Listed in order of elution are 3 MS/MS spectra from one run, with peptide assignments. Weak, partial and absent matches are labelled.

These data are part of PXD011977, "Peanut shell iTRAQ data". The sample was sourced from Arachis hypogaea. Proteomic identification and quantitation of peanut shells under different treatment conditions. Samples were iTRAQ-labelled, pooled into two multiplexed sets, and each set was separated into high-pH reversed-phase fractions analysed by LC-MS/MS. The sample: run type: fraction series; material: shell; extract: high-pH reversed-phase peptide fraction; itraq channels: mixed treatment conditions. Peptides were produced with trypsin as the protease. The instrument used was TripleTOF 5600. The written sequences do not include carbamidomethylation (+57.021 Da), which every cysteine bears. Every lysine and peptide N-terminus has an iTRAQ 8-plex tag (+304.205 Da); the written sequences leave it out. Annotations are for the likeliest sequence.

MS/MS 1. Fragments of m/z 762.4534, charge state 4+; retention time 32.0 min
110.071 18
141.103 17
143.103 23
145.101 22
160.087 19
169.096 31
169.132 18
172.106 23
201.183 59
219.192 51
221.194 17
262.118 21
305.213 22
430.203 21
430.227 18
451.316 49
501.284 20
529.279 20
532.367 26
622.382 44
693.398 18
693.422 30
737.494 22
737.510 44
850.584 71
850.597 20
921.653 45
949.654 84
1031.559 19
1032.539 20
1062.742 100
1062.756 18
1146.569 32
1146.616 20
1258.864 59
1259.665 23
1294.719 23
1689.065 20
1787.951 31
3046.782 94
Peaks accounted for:
ion	m/z
y1 +K	451.316
y3 +GN	622.382
y4 +A	693.422
y8	1031.559
y9 +N[+0.9840]	1146.569
y10 +I	1259.665
y15	1787.951
b1 +K	737.510
b2 +L	850.597
b3 +V	949.654
b4 +L	1062.756
b6 +PV	1258.864
y20-NH3^2	1146.616
a3	921.653
internal-PA-CO	141.103
internal-PA	169.096
internal-FN	262.118
internal-PAFNV	529.279
imm. H	110.071
whole tag	305.213
Interpretation: KLVLPVPAFNVIN[+0.9840]GGSHAGNK as its M+1 isotope
ID confidence: 75%
Alternatives: KLVLPVPAFN[+0.9840]VIN[+0.9840]GGSHAGNK (prob. 15%)

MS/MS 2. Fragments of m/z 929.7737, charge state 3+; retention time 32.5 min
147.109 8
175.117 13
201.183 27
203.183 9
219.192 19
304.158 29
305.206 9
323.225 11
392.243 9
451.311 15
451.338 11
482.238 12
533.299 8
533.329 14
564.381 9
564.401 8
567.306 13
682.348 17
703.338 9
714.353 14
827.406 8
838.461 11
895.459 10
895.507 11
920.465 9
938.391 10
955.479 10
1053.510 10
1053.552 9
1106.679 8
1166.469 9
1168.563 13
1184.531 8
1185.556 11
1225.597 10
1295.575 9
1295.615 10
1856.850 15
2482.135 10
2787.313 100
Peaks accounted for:
ion	m/z
y1 +R	175.117
y4 +YGS	482.238
y6 +SI	682.348
y9 +GGV	895.459
y11 +GT	1053.552
y12 +N[+0.9840]	1168.563
y13 +G	1225.597
b2 +DF	567.306
b3 +M[+15.9949]	714.353
b5 +IQ	955.479
a1	392.243
Interpretation: DFM[+15.9949]IQGGDFTEGN[+0.9840]GTGGVSIYGSR as its M+1 isotope
ID confidence: 45%
Alternatives: DFM[+15.9949]IQGGDFTEGNGTGGVSIYGSR as its M+2 isotope (prob. 45%)

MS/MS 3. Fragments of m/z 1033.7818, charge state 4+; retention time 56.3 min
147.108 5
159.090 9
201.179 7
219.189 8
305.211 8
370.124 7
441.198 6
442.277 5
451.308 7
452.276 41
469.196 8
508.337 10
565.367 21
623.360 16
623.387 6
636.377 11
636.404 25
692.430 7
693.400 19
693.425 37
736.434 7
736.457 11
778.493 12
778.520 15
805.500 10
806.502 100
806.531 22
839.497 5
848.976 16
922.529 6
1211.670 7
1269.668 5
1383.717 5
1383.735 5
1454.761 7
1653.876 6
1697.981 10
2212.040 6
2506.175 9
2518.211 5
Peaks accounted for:
ion	m/z
y1 +K	451.308
y2 +G	508.337
y3 +D	623.360
y4 +L	736.457
y5 +W	922.529
y8 +TTS	1211.670
b1 +H	442.277
b10	1269.668
b11 +N	1383.735
b12 +A	1454.761
b20	2212.040
b22 +FF	2506.175
imm. W	159.090
whole tag	305.211
Interpretation: HTGPGLLSMANAGPDTN[+0.9840]GSQFFITTVTTSWLDGK as its M+1 isotope
ID confidence: 60%
Alternatives: HTGPGLLSMANAGPDTNGSQFFITTVTTSWLDGK as its M+2 isotope (prob. 25%)